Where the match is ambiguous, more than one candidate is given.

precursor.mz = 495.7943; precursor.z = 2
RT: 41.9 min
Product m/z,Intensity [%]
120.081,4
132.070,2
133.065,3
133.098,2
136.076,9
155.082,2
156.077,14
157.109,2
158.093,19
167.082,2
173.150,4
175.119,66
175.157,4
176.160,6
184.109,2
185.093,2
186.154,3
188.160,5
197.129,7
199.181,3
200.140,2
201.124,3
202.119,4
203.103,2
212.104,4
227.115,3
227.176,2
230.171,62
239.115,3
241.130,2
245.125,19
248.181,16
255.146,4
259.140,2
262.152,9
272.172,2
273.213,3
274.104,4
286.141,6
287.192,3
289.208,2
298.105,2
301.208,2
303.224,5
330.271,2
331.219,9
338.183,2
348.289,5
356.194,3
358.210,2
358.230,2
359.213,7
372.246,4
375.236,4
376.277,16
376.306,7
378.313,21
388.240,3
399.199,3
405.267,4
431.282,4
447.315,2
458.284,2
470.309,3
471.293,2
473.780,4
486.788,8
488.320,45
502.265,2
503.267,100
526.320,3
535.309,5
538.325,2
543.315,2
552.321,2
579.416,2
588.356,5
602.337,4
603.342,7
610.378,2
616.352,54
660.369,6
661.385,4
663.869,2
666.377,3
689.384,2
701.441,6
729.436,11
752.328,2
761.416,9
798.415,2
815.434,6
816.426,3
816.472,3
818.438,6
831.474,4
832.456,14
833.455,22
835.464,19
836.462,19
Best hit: [TMT6plex]-TGDLISR 95%
Modifications: a TMT 6/10/11-plex tag on the N-terminus
Molecular formula: C39[13C]4H76N11[15N]O14
Calculated monoisotopic mass: 989.5708 Da
Protein's organism: Mus musculus
Order not fixed by the main ion series: none
Peak annotations: y(1)-H2O at 157.109 | y(1)-NH3 at 158.093 | y(1) at 175.119 | int LI-CO at 199.181 | int IS at 201.124 | int LI at 227.176 | cleaved tag at 230.171 | y(2)-NH3 at 245.125 | y(2) at 262.152 | int GDL at 286.141 | a(1) at 303.224 | b(1) at 331.219 | y(3)-NH3 at 358.210 | y(3) at 375.236 | b(2) at 388.240 | y(4)-H2O at 470.309 | y(4)-NH3 at 471.293 | p-H2O^2 at 486.788 | y(4) at 488.320 | b(3) at 503.267 | a(4) at 588.356 | y(5) at 603.342 | b(4) at 616.352 | y(6) at 660.369 | a(5) at 701.441 | b(5) at 729.436 | b(6) at 816.472

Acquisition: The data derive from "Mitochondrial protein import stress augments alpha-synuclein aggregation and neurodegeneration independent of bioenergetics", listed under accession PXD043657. Biological source: Mus musculus. Peptides were generated by digestion with trypsin. The data come from Orbitrap Fusion Lumos.